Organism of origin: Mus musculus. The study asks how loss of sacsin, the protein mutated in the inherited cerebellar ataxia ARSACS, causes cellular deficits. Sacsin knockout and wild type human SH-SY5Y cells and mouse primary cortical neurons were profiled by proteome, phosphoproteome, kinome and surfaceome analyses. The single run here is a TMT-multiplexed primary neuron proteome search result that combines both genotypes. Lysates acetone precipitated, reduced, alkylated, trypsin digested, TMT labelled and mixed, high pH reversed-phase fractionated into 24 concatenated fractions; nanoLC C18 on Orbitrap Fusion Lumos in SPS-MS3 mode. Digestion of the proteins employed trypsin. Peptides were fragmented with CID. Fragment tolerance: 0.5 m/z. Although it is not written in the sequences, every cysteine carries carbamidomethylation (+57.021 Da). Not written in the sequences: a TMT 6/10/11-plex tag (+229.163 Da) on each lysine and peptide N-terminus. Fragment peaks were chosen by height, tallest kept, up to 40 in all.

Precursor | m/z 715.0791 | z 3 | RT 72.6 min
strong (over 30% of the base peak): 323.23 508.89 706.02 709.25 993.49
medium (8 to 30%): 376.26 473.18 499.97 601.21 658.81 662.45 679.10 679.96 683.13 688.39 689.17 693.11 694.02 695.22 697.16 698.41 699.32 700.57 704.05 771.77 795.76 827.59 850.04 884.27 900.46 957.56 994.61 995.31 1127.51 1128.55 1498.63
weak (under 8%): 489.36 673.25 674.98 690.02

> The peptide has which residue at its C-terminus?
Lysine, i.e. K.

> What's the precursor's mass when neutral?
2142.215 Da, the result of (m/z minus 1.00728) times 3.

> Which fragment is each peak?
mz,ion
508.89,y7²⁺
709.25,prec-H2O³⁺
323.23,y3²⁺
1127.51,b9
601.21,b4
900.46,y15²⁺
827.59,b6
850.04,y14²⁺
376.26,y1
771.77,y12²⁺
884.27,b15²⁺
1498.63,b13
473.18,y6²⁺
1128.55,b9 iso1
658.81,y10²⁺
489.36,y2

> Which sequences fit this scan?
NTGVILANDANADRLK
Estimated probability: 0.99
Could also be: n/a

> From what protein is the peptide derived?
28S rRNA (cytosine-C(5))-methyltransferase (Nop2, Q922K7), residues 393 to 408.

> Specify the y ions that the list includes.
y1, y2, y3, y6, y7, y10, y12, y14 and y15.